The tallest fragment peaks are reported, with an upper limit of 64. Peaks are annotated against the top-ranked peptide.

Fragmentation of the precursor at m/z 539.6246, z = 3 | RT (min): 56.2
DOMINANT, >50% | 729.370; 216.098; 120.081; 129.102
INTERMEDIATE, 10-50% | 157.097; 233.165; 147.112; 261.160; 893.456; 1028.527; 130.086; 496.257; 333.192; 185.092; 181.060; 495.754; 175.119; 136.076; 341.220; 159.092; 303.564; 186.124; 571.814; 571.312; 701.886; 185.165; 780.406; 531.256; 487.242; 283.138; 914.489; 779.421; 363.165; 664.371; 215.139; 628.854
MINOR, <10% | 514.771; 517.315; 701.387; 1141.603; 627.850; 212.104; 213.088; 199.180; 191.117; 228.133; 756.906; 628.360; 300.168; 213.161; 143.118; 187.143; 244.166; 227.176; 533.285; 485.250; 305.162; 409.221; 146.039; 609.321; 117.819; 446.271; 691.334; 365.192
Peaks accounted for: {"175.119": "y(1) +R", "485.250": "y(3) +YF", "729.370": "y(5) +PF", "365.192": "y(5)²⁺", "914.489": "y(7) +GK", "1028.527": "y(8) +N", "514.771": "y(8)²⁺", "1141.603": "y(9) +I", "571.312": "y(9)²⁺", "627.850": "y(10)²⁺ +L", "701.387": "y(11)²⁺ +F", "216.098": "b(2) +SQ", "363.165": "b(3) +F", "305.162": "y(2)-NH3", "756.906": "y(12)-NH3²⁺", "300.168": "internal NGK", "341.220": "internal LIN", "120.081": "F immonium", "136.076": "Y immonium", "571.814": "y(9)²⁺ isotope", "701.886": "y(11)²⁺ isotope"}
Plausible peptides:
- SQFLINGKPFYFR	0.99
Monoisotopic mass: 1615.8511 Da
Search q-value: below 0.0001

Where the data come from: The sample was sourced from Bos taurus. Sample conditions: strain: German Holstein; material: kidney cortex and medulla; medium: total mixed ration, 15% crude protein. The sample was digested using trypsin. These spectra were measured on Q Exactive HF.